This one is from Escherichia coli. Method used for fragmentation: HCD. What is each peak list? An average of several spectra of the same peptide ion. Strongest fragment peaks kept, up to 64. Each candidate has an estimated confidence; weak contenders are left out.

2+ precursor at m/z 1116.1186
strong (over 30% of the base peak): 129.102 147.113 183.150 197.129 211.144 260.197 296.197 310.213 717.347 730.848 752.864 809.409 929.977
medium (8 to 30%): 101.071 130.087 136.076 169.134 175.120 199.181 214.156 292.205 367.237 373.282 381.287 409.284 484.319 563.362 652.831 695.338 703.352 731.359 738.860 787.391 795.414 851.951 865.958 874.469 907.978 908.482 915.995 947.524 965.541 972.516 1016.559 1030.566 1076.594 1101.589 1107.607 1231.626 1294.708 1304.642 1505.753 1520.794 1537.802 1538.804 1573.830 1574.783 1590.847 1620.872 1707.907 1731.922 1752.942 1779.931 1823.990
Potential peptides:
* LPVVATLNELSEEALIQILK plus a potassium ion in place of a proton (+37.956 Da), site not determined [0.90]
Protein: ATP-dependent Clp protease ATP-binding subunit ClpX (clpX, P0A6H1); Protein positions: 308-327
Peak labels: 101.071 [immonium Q]; 129.102 [y(1)-H2O]; 130.087 [y(1)-NH3]; 147.113 [y(1)]; 183.150 [a(2)]; 211.144 [b(2)]; 260.197 [y(2)]; 292.205 [b(3)-H2O]; 296.197 [int(PVV)]; 310.213 [b(3)]; 367.237 [int(PVVA)]; 373.282 [y(3)]; 381.287 [a(4)]; 409.284 [b(4)]; 484.319 [y(4)-NH3]; 563.362 [b(6)-H2O]; 1076.594 [y(9)-H2O]; 1107.607 [precursor-NH3++]; 1294.708 [y(11)]; 1304.642 [b(12)]; 1520.794 [y(13)-NH3]; 1537.802 [y(13)]; 1538.804 [y(13) M+1]